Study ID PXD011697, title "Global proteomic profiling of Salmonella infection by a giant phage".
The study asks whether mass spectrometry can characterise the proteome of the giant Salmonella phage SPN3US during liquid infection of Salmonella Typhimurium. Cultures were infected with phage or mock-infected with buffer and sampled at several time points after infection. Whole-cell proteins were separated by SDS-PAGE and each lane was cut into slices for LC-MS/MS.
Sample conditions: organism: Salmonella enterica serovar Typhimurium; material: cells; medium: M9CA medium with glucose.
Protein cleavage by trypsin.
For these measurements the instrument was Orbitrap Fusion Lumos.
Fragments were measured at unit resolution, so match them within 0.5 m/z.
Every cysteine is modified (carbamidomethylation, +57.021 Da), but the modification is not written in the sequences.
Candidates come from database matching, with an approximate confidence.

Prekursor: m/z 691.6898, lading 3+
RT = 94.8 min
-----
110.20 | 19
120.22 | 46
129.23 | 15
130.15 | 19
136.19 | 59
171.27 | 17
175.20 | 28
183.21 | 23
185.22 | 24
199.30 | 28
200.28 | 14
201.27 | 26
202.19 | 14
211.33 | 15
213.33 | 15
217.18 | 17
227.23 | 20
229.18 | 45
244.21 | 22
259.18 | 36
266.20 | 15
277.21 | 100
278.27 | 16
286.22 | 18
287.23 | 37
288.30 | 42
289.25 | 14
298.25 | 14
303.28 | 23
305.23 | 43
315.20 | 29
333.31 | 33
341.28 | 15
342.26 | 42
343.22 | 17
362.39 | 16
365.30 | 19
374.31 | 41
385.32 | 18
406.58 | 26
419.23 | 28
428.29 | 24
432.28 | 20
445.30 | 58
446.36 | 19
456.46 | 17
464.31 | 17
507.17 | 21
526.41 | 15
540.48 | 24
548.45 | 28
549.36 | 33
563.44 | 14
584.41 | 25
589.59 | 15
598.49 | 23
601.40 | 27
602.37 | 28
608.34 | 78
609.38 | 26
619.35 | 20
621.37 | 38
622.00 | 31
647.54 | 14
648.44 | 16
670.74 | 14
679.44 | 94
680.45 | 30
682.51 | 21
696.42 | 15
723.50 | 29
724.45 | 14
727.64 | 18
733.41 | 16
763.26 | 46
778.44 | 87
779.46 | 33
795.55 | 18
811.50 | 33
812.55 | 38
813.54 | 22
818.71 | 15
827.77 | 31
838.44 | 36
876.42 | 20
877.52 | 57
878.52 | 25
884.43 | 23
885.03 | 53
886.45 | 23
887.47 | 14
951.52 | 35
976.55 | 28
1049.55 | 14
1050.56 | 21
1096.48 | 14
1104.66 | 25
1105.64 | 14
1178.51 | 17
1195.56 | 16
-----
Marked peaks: 110.20 is immonium H, 120.22 is immonium F, 136.19 is immonium Y, 175.20 is y1, 286.22 is y3-17, 303.28 is y3, 374.31 is y4, 428.29 is y5-17, 445.30 is y5, 446.36 is y5 M+1, 540.48 is b9-18^2+, 549.36 is b9^2+ or b4, 608.34 is y6, 609.38 is y6 M+1, 621.37 is y12^2+, 648.44 is b11^2+, 679.44 is y7, 680.45 is y7 M+1, 727.64 is y14^2+, 733.41 is b6 or b13^2+, 763.26 is y15^2+, 778.44 is y8, 779.46 is y8 M+1, 827.77 is y16^2+, 877.52 is y9, 878.52 is y9 M+1, 884.43 is y17^2+, 976.55 is y10, 1104.66 is y11, 1105.64 is y11 M+1
Assignment: (carb)-DFNEALVHQVVVAYAAGAR
How sure: uncertain
Neutral mass: 2072.048 Da